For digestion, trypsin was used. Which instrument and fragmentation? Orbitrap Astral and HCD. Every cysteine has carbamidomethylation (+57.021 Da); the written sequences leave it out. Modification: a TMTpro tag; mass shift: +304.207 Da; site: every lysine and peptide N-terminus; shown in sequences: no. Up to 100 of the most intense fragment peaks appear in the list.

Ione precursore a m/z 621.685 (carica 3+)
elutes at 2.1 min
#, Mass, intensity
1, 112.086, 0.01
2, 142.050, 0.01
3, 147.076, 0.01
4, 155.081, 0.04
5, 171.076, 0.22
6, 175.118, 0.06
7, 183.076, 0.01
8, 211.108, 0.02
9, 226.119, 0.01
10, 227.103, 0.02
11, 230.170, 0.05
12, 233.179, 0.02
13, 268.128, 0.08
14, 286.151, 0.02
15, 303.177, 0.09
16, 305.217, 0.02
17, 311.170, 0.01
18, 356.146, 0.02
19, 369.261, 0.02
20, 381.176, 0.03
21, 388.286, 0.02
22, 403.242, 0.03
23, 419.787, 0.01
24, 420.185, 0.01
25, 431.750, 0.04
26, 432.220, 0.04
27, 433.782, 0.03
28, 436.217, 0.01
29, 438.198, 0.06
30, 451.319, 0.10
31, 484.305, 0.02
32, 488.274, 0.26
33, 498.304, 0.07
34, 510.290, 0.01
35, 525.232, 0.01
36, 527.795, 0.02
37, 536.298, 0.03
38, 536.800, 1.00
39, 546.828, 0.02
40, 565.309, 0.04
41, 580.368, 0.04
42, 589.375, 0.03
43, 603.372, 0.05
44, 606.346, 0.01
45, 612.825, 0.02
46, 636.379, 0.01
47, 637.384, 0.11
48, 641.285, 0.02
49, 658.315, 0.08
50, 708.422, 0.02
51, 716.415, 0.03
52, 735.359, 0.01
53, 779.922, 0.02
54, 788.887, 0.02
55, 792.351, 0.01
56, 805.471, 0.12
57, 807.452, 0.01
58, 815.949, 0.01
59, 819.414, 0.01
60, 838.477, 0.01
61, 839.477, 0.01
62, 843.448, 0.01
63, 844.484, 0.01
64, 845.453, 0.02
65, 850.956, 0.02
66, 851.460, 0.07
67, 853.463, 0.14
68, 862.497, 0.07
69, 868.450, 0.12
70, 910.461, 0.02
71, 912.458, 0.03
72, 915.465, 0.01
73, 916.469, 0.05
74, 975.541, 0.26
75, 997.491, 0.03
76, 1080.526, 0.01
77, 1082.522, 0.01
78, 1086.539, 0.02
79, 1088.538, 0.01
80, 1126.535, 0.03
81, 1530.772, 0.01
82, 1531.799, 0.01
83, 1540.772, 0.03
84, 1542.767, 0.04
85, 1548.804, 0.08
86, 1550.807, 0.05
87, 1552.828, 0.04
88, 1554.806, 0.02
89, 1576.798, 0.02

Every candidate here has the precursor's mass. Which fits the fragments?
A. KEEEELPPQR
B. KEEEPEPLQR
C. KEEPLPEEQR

The answer is C. Series b and y, matched ions: 8 for A, 8 for B and 13 for C.

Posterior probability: 99%
Annotated peaks:
112.086 Imm-R-NH3
175.118 y1
286.151 y2-NH3
303.177 y2
305.217 cleaved tag
369.261 b1 2+
432.220 y3
433.782 b2 2+
498.304 b3 2+
546.828 b4 2+
603.372 b5 2+
641.285 y5-NH3
658.315 y5
716.415 b7 2+
868.450 y7
997.491 y8
1126.535 y9